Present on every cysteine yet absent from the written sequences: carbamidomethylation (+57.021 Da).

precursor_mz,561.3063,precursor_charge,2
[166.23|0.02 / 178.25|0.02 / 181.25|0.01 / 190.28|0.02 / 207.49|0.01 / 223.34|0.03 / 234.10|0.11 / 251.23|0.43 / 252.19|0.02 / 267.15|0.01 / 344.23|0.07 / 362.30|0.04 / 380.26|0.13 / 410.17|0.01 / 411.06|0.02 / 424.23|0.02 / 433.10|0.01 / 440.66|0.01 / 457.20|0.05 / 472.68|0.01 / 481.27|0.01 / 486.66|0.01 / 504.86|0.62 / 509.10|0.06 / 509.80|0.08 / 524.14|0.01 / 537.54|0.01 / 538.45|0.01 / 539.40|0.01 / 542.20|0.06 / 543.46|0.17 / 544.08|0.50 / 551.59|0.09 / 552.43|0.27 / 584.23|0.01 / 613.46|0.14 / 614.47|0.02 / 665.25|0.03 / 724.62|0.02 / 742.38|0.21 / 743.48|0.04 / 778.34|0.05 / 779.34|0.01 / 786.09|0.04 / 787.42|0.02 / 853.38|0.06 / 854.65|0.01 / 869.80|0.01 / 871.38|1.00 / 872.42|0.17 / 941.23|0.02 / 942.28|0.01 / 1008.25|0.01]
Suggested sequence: LHEEGVIYR[Label:13C(6)] (0.99)
Calculated mass: 1120.5972 Da
Share of listed intensity explained: 73%
Bond coverage: 7 of 8
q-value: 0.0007
From protein: Valine--tRNA ligase (Vars1, Q9Z1Q9)
Protein positions: 461-469
Assigned peaks:
234.10  b2-NH3
251.23  b2
344.23  y2
362.30  b3-H2O
380.26  b3
457.20  y3
504.86  y8^2
509.10  b4
552.43  p-H2O^2
613.46  y5
614.47  y5 isotope
665.25  b6
742.38  y6
743.48  y6 isotope
778.34  b7
779.34  b7 isotope
853.38  y7-H2O
871.38  y7
872.42  y7 isotope
941.23  b8
942.28  b8 isotope

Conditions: The sample comes from Mus musculus. The sample: strain: TtT/GF; material: cultured cells; silac mix: vehicle (light) and SB431542 TGFβ receptor I inhibitor (heavy); fraction: fraction 8. Enzyme used for proteolysis: trypsin. MS/MS acquired on LTQ Orbitrap. Fragment m/z values are accurate only to about 0.5.